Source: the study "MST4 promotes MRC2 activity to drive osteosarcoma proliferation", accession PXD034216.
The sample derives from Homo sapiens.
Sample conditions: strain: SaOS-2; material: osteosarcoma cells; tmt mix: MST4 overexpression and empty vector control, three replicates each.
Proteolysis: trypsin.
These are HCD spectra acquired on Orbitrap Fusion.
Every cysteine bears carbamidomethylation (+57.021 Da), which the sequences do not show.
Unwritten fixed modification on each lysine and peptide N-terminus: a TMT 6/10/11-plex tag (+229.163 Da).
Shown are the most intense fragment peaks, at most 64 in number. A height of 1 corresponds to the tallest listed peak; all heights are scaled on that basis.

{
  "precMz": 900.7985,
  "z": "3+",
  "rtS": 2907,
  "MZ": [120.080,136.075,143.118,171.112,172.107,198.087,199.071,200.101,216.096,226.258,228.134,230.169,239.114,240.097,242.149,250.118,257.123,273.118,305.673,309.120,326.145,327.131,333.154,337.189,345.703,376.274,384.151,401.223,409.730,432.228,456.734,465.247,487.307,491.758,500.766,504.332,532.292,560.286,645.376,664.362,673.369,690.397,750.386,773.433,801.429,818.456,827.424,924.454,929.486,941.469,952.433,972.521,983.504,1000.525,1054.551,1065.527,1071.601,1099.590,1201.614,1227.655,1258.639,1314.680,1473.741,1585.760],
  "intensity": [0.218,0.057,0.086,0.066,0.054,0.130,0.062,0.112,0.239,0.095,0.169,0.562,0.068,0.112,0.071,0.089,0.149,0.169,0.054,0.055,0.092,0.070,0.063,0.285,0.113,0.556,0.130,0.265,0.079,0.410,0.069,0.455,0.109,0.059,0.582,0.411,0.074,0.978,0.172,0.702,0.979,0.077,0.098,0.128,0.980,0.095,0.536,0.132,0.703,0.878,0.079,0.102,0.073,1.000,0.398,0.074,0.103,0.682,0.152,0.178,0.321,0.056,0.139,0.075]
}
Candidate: SDQLQQAVQSQGFINYCQK 0.99
Molecular formula: C111[13C]8H188N30[15N]2O37S
Calculated mass: 2699.3743 Da
Bond coverage: 17 of 18
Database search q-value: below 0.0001
From protein: Protein transport protein Sec31A (SEC31A, O94979)
Protein's organism: Homo sapiens
Neutral mass: 2699.374 Da
Residues whose order the peaks leave open: S1-D2
Labelled peaks:
y1 376.274
y2 504.332
y3 664.362
y4 827.424
y5 941.469
y6 1054.551
y7 1201.614
y8 1258.639
y10 1473.741
b2 432.228
b3 560.286
b4 673.369
b5 801.429
b6 929.486
b7 1000.525
b8 1099.590
b9 1227.655
b10 1314.680
y2-NH3 487.307
b7-NH3 983.504
a3 532.292
a4 645.376
a5 773.433
a7 972.521
a8 1071.601
int AV-CO 143.118
int AV 171.112
int QA-CO 172.107
int QS-H2O 198.087
int QA 200.101
int QS 216.096
int VQ 228.134
int QL 242.149
int QQ 257.123
int SQG 273.118
int QGF 333.154
imm F 120.080
imm Y 136.075
tag ion 230.169